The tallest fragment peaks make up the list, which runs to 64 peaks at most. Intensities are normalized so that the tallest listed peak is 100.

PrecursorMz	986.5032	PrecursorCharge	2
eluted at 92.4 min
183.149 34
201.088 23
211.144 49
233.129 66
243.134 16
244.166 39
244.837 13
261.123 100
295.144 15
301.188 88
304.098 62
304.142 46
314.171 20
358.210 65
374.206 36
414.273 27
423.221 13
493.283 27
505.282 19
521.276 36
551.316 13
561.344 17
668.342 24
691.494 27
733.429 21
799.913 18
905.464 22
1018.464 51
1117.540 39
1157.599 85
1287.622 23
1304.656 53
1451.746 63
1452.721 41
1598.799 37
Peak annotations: y2 244.166, y3 301.188, y4 414.273, y5 561.344, y7 733.429, y11 1157.599, y12 1304.656, y13 1451.746, y14 1598.799, y14 2+ 799.913, b2 261.123, b3 374.206, b4 521.276, b5 668.342, y8-NH3 2+ 423.221, y12-NH3 1287.622, a2 233.129, a4 493.283, internal PI-CO 183.149, internal PI 211.144, internal FF 295.144, internal PIFF 505.282
Best candidate: YPIFFFGTHETAFLGPK
Assignment confidence: 99%
Formula: C99H134N20O23
Theoretical neutral mass: 1970.9931 Da
Precursor error: -0.6 ppm
Cleavages seen: 10 of 16
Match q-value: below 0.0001
Observed mass: 1970.992 Da

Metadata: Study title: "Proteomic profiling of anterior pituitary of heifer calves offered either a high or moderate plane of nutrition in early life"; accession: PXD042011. The sample was obtained from Bos taurus. Recorded for this sample: material: anterior pituitary; time: 21 weeks of age. Peptides were generated by digestion with trypsin. Run on Q Exactive HF, fragmented with HCD.